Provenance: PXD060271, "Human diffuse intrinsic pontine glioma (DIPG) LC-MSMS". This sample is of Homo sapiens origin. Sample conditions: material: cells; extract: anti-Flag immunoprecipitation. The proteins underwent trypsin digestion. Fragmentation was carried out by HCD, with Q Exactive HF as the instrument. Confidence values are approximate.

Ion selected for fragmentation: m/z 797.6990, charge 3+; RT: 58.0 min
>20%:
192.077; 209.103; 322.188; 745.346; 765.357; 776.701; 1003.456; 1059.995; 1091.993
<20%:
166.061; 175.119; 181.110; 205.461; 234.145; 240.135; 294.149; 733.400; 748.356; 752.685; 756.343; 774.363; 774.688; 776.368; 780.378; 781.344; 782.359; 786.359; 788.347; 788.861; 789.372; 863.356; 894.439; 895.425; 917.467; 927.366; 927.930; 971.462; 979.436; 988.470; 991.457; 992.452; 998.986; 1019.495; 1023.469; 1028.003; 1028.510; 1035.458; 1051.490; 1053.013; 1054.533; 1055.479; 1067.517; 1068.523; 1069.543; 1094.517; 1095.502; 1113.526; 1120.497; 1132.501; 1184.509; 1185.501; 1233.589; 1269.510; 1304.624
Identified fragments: 294.149: y2 +M[Oxidation]K | 927.366: y7 | 1184.509: y9 +EK | 1035.458: y17^2 | 1091.993: y18^2 +L | 209.103: b2 +AH | 322.188: b3 +L | 781.344: b7 | 894.439: b8 +L | 1023.469: b9 +E | 1094.517: b10 +A | 863.356: y7-64 | 991.457: y8-64 | 1120.497: y9-64 | 1233.589: y10-64 | 1304.624: y11-64 | 1003.456: y17-64^2 | 1059.995: y18-64^2 | 181.110: a2 | 776.368: p-64^3 | 776.701: p-64^3 isotope | 992.452: y8-64 isotope
Top candidate: AHLSENELEALEKNDM[Oxidation]EQM[Oxidation]K (confidence 90%)
PTMs: oxidation on M16 and oxidation on M19; Elemental formula: C97H159N27O39S2; Calculated monoisotopic mass: 2390.0730 Da; Bonds covered: 9 of 19; Taxon: Homo sapiens; Observed mass: 2390.075 Da